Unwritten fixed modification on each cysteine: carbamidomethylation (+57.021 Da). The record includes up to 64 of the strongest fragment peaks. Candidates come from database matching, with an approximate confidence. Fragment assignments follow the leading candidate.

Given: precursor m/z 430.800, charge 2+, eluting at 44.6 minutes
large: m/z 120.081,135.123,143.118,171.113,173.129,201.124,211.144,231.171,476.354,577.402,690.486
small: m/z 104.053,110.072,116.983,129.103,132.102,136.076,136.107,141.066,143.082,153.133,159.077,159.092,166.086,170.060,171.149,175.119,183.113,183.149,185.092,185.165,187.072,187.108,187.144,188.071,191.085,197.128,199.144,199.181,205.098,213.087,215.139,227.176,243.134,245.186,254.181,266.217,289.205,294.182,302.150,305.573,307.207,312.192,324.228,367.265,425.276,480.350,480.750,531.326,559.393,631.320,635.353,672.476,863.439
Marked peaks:
- 153.13: y1 +K[Label:13C(6)]
- 266.22: y2 +I
- 476.35: y4 +PI
- 577.40: y5 +T
- 289.21: y5 2+
- 690.49: y6 +I
- 171.11: b2 +GL
- 135.12: y1-H2O
- 136.11: y1-NH3
- 559.39: y5-H2O
- 672.48: y6-H2O
- 143.12: a2
- 294.18: internal ITP-H2O
- 312.19: internal ITP
- 324.23: internal PII
- 425.28: internal LITP
Ranking:
#1 GLITPIIK[Label:13C(6)]	99%
PTMs: a heavy SILAC label on K8
Theoretical neutral mass: 859.5838 Da
Share of listed intensity explained: 45%
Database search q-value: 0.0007
From protein: Pyruvate dehydrogenase protein X component, mitochondrial (Pdhx, Q8BKZ9)
Protein positions: 372-379
Protein's organism: Mus musculus

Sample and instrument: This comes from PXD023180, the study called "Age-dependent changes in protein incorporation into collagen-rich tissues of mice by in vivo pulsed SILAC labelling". The specimen is from Mus musculus. Sample details: treatment: pulsed SILAC heavy lysine diet. Digestion enzyme: trypsin. The technique used to fragment the peptides was HCD.